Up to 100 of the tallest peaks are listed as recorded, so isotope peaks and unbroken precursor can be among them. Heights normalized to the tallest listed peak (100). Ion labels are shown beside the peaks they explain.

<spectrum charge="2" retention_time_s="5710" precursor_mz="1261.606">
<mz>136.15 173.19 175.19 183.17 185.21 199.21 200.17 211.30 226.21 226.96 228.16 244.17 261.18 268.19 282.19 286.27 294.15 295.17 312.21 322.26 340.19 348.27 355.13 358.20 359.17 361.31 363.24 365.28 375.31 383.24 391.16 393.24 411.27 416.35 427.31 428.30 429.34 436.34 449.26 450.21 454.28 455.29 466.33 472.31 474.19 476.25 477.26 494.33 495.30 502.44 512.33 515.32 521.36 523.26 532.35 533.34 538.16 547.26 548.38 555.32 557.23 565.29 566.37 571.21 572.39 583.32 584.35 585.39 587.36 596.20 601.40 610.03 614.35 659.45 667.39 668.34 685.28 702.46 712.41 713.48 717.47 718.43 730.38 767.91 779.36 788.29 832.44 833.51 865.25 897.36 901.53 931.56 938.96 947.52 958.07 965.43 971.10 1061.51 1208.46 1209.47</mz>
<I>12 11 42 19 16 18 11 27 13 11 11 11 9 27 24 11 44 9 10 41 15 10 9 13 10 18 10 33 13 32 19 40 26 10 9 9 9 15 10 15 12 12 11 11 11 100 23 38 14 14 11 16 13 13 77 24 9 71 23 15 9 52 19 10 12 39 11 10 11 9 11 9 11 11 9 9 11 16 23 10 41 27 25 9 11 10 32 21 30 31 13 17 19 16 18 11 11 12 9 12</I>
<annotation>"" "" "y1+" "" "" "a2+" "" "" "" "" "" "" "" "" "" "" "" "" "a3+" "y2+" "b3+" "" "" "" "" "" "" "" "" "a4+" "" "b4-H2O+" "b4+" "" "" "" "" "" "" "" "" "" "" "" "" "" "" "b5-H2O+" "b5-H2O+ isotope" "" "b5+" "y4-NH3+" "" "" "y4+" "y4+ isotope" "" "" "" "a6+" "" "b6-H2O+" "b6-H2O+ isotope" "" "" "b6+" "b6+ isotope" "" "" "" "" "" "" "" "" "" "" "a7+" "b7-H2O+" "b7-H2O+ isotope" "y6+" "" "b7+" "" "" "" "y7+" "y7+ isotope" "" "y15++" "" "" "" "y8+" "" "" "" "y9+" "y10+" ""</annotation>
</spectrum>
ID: EPLATAFPLM[Oxidation]NLM[Oxidation]NDDGQPLFR, 0.99
Mods: oxidation on M10 and oxidation on M13 | Matched intensity: 41% | Observed mass: 2521.197 Da

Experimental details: Sample details: organism: Salmonella enterica serovar Typhimurium; material: cells; medium: M9CA medium with glucose. Protease for the digest: trypsin. Note that the instrument was Orbitrap Fusion Lumos. Fragment masses are of low resolution, good to about 0.5 m/z.